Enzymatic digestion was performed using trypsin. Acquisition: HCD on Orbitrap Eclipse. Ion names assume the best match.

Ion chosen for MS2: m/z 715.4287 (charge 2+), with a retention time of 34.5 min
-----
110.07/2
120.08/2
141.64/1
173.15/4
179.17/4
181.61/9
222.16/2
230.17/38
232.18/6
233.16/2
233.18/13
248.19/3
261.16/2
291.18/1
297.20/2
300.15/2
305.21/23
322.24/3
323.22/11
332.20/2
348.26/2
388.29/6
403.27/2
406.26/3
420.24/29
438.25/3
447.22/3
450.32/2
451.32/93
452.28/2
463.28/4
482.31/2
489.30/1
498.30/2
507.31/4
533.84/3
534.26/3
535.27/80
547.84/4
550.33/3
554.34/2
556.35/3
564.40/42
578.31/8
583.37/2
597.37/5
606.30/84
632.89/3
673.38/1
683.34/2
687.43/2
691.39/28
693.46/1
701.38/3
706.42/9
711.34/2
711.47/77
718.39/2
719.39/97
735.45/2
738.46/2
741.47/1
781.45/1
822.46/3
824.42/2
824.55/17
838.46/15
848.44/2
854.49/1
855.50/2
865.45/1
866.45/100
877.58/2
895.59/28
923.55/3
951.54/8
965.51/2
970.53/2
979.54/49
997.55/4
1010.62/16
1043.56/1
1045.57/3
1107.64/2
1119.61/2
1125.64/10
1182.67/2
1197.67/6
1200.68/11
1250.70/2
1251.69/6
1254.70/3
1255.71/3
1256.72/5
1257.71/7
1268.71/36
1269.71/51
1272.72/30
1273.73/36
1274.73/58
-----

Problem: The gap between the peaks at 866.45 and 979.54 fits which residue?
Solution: The two peaks differ by 113.09; this matches leucine or isoleucine (L/I), residue mass 113.08.

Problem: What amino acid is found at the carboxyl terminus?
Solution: K, that is, lysine.

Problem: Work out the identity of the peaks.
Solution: 451.32 y1 +K[TMTpro]; 564.40 y2 +I; 711.47 y3 +F; 824.55 y4 +I; 895.59 y5 +A; 1010.62 y6 +D; 420.24 b1 +[TMTpro]-D; 535.27 b2 +D; 606.30 b3 +A; 719.39 b4 +I; 866.45 b5 +F; 979.54 b6 +I; 693.46 y3-H2O; 701.38 b4-H2O; 848.44 b5-H2O; 578.31 a3; 691.39 a4; 838.46 a5; 951.54 a6; 706.42 prec-H2O²⁺; 233.16 int(IF-CO); 261.16 int(IF); 300.15 int(DAI); 332.20 int(AIF); 447.22 int(DAIF); 120.08 imm(F); 305.21 tag ion

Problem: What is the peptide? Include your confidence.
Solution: [TMTpro]-DDAIFIK[TMTpro]
Confidence: 0.99

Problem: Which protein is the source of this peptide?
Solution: TNF receptor-associated factor 2 (TRAF2, Q12933), residues 487 to 493.